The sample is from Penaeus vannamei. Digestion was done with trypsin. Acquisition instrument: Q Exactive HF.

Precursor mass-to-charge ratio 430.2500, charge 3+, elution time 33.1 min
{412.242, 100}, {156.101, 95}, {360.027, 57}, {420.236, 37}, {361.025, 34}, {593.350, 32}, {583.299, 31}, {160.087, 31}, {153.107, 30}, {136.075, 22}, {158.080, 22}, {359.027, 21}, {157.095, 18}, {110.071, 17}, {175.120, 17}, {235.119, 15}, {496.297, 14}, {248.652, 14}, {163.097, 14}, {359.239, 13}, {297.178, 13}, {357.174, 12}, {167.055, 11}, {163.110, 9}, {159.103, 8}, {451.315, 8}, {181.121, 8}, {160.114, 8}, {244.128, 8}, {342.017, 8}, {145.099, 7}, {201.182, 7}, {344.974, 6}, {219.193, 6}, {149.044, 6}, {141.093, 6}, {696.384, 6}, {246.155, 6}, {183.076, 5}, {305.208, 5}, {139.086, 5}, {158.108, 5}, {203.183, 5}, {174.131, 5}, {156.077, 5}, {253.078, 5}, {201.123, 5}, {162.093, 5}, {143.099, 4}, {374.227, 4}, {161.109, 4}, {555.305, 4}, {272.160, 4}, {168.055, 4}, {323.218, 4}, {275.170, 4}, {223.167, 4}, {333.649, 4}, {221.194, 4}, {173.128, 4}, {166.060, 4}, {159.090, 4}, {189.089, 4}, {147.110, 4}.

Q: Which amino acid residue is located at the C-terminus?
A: Arginine [R].

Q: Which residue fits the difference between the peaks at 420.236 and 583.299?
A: For a gap of 163.063, the match is tyrosine (Y), with residue mass 163.063.

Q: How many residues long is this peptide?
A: Peptide length = 8 residues.

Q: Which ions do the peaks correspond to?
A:
110.071 H immonium
136.075 Y immonium
175.120 y1
246.155 y2
248.652 y4^2
297.178 y5^2
359.239 y3
420.236 b1
496.297 y4
555.305 a2
583.299 b2
593.350 y5
696.384 b3

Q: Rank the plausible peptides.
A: (itraq8)-N(deam)YLPHIAR - high, 99%

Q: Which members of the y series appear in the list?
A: y1, y2, y3, y4 and y5.